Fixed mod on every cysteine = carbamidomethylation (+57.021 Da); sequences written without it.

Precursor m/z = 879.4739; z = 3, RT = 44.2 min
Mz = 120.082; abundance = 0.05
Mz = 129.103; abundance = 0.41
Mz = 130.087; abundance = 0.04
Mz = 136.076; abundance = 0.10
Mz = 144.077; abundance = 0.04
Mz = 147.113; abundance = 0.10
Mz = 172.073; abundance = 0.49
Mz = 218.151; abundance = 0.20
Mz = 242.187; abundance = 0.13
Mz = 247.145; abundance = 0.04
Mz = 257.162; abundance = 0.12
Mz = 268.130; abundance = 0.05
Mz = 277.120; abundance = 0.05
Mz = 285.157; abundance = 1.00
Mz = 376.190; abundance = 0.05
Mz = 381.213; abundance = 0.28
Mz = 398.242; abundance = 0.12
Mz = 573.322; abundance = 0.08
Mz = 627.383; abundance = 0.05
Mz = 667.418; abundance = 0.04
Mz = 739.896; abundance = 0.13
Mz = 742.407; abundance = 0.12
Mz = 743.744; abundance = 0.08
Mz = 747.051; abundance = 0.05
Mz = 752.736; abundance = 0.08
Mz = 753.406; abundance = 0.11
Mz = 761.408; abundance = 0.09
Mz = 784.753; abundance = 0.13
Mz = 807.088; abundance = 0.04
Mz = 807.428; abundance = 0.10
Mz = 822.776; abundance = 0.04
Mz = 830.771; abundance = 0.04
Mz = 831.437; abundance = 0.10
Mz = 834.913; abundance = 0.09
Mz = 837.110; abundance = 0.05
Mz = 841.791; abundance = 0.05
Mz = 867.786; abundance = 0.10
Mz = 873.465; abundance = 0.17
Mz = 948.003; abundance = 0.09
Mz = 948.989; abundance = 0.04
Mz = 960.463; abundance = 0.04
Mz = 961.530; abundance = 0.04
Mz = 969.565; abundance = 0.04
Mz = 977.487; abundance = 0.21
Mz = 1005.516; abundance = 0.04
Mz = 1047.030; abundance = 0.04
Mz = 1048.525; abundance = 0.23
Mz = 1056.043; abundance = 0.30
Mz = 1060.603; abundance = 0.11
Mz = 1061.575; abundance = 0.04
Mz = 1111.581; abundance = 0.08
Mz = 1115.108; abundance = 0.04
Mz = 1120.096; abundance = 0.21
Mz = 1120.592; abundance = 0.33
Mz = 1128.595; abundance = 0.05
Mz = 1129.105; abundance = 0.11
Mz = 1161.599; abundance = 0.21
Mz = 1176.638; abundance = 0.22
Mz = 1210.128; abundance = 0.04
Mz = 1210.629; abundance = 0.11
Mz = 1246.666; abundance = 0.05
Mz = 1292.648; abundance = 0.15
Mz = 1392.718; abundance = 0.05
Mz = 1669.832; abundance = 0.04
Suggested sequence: NGIIKTDKVFEVMLATDRSHYAK
Probability correct: 99%
Calculated mass: 2635.3792 Da
Precursor error: +7.8 ppm
Backbone bonds with an ion: 15 of 22
Observed mass: 2635.400 Da
Order taken from the database: N1-G2, K8-V9, F10-V12, T16-D17, R18-H20
Peak identities: 120.082 -> imm(F), 129.103 -> y(1)-H2O, 130.087 -> y(1)-NH3, 136.076 -> imm(Y), 144.077 -> a(2), 147.113 -> y(1), 172.073 -> b(2), 218.151 -> y(2), 242.187 -> int(IK), 247.145 -> int(VF), 257.162 -> a(3), 268.130 -> b(3)-NH3, 277.120 -> int(FE), 285.157 -> b(3), 376.190 -> int(VFE), 381.213 -> y(3), 398.242 -> b(4), 627.383 -> b(6), 742.407 -> b(7), 761.408 -> y(6), 784.753 -> y(20)+++, 873.465 -> prec-H2O+++, 948.003 -> y(16)++, 960.463 -> y(8)-NH3, 969.565 -> b(9), 977.487 -> y(8), 1005.516 -> y(17)++, 1047.030 -> y(18)-H2O++, 1048.525 -> y(9), 1056.043 -> y(18)++, 1111.581 -> y(19)-NH3++, 1120.096 -> y(19)++, 1120.592 -> y(19)++ iso1, 1128.595 -> b(20)++, 1129.105 -> b(20)++ iso1, 1161.599 -> y(10), 1176.638 -> y(20)++, 1210.128 -> b(21)++, 1292.648 -> y(11)

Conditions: Organism: Homo sapiens. Protein digestion was performed with trypsin. Note that fragmentation was by HCD.